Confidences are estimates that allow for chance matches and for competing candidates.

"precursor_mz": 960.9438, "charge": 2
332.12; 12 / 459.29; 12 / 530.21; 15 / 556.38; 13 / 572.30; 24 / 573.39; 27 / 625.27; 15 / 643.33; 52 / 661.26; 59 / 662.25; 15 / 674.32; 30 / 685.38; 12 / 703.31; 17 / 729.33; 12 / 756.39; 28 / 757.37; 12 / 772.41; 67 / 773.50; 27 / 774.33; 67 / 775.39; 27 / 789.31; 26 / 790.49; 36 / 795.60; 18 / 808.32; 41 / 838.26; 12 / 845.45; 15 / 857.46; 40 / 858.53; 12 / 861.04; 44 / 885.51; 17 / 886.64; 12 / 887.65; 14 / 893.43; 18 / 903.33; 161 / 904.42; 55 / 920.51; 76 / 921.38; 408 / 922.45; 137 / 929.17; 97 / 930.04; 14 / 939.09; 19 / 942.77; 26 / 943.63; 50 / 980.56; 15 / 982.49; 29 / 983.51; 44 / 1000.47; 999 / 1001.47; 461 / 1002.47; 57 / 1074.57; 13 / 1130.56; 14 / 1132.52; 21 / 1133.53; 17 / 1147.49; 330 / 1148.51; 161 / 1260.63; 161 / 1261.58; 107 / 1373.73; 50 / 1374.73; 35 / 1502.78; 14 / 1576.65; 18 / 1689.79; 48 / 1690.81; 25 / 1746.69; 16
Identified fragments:
- 459.29: y4
- 573.39: y5 +N
- 674.32: y6 +T
- 789.31: y7 +D
- 1000.47: y9 +PN
- 1147.49: y10 +M[Oxidation]
- 1260.63: y11 +L
- 1373.73: y12 +I
- 861.04: y15(2+) +MSE
- 332.12: b3 +AEM
- 661.26: b6 +SEI
- 774.33: b7 +L
- 921.38: b8 +M[Oxidation]
- 1132.52: b10 +PN
- 1576.65: b14
- 1689.79: b15 +L
- 772.41: y7-NH3
- 982.49: y9-H2O
- 983.51: y9-NH3
- 530.21: b5-H2O
- 643.33: b6-H2O
- 756.39: b7-H2O
- 903.33: y8 or b8-H2O
- 662.25: b6+i
- 757.37: b7-H2O+i
- 773.50: y7-NH3+i
- 775.39: b7+i
- 922.45: b8+i
- 1001.47: y9+i
- 1133.53: b10+i
- 1148.51: y10+i
- 1261.58: y11+i
- 1374.73: y12+i
- 1690.81: b15+i
Peptide call: AEMSEILM[Oxidation]PNDTNNLGR, 99%
Formula: C77H129N23O30S2
Matched intensity: 82%
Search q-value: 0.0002
Observed mass: 1919.873 Da
Order not shown by the fragments: A1-E2, S4-E5, P9-N10, G16-R17

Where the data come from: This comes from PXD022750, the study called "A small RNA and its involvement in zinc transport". Material from Haloferax volcanii was analysed. Conditions of this sample: strain: H66; genotype: wild type; material: cells; extract: cytosolic fraction; medium: Hv-Ca medium with uracil; time: exponential phase (OD650 0.6-0.74). Digested with trypsin. Recorded with CID fragmentation (instrument: LTQ Orbitrap Velos). Low-resolution MS/MS; allow 0.5 m/z on fragment masses.